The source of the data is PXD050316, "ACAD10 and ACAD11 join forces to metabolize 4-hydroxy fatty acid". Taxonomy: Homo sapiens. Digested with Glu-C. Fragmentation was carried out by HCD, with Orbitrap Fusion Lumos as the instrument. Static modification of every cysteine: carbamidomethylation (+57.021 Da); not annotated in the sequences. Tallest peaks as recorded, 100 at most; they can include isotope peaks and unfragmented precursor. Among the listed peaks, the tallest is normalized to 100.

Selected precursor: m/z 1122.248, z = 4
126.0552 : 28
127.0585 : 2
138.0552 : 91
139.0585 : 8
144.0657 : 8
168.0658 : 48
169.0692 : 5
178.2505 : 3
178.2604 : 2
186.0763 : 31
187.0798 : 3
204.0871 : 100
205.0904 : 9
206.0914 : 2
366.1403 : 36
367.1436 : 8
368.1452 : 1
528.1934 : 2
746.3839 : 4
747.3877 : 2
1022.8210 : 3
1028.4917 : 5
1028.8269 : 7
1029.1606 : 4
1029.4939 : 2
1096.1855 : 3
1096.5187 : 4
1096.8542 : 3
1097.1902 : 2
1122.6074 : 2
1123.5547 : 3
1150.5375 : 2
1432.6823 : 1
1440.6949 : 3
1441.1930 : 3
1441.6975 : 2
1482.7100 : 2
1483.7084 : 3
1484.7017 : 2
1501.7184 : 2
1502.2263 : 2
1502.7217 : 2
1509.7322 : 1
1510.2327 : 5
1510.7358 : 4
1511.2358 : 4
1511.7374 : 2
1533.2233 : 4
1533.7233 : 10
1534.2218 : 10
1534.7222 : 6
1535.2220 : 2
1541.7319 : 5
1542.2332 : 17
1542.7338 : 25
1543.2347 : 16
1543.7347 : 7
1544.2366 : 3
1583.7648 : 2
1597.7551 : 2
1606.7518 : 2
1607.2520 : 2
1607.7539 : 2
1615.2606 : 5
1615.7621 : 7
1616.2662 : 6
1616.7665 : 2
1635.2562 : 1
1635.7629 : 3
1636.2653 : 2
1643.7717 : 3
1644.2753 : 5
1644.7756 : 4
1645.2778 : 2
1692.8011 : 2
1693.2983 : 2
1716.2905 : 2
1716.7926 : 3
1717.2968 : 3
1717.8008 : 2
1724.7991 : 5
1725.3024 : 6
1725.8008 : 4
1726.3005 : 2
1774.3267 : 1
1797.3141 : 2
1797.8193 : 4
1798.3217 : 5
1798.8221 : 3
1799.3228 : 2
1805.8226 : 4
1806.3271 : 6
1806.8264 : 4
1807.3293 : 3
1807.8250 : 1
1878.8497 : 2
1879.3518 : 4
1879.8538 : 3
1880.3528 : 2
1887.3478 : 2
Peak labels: no ion series assigned
Possible identities: no reliable match
Neutral mass: 4484.963 Da